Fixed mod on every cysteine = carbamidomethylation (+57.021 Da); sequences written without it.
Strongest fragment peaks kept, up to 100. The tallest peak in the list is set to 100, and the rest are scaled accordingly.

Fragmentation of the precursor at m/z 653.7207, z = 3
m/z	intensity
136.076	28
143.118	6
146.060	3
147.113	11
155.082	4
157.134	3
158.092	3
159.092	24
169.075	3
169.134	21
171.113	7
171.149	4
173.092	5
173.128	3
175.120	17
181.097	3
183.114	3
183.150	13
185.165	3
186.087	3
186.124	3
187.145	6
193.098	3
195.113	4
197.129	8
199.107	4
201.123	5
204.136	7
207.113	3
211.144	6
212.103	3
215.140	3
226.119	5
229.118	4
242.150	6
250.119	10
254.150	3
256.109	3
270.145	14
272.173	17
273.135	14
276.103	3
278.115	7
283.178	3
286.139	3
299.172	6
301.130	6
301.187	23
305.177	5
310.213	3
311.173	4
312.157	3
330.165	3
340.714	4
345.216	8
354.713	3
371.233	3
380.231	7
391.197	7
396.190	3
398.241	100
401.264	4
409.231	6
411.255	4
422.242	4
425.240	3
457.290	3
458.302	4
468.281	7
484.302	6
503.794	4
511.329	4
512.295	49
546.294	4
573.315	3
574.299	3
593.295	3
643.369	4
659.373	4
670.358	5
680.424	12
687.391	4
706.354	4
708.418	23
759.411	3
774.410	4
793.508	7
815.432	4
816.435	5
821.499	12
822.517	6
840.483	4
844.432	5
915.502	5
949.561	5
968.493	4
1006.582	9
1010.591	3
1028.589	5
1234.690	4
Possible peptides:
1. RLGGQPVLQGIDLTIPPGK (99%)
Chemical formula: C88H151N25O25
Calculated monoisotopic mass: 1958.1313 Da
Precursor error: +4.6 ppm
Explained intensity: 44%
Bonds covered: 13 of 18
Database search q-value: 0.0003
Protein match: Toluene transporter subunit: ATP-binding component of ABC superfamily (yrbF, A0A0K2G874)
Neutral mass: 1958.140 Da
Peak identities: 147.11 y1, 186.12 y2-H2O, 204.14 y2, 283.18 y3-H2O, 286.14 GID internal, 299.17 LQG internal, 301.19 y3, 305.18 b6(2+), 310.21 PVL internal, 312.16 DLT-H2O internal, 330.17 DLT internal, 354.71 b7(2+), 380.23 y4-H2O, 398.24 y4, 411.26 b8(2+), 468.28 y9-H2O(2+), 484.30 a5, 503.79 b10(2+), 511.33 y5, 512.30 b5, 680.42 a7, 708.42 b7, 793.51 a8, 821.50 b8, 840.48 y8, 949.56 b9, 1006.58 b10, 1010.59 y10, 1234.69 b12

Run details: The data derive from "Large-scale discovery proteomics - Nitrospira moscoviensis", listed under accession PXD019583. Species of origin: Nitrospira moscoviensis. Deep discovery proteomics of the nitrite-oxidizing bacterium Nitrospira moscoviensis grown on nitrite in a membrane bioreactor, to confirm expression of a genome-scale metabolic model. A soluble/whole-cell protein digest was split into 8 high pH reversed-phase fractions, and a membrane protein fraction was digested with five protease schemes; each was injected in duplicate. The sample: strain: M-1; genome: NZ_CP011801.1; material: cells; medium: NOB mineral salts medium with nitrite; setting: membrane bioreactor, steady state; extract: membrane protein fraction (DDM solubilised). The proteins underwent trypsin digestion. Analysis was carried out on Q Exactive.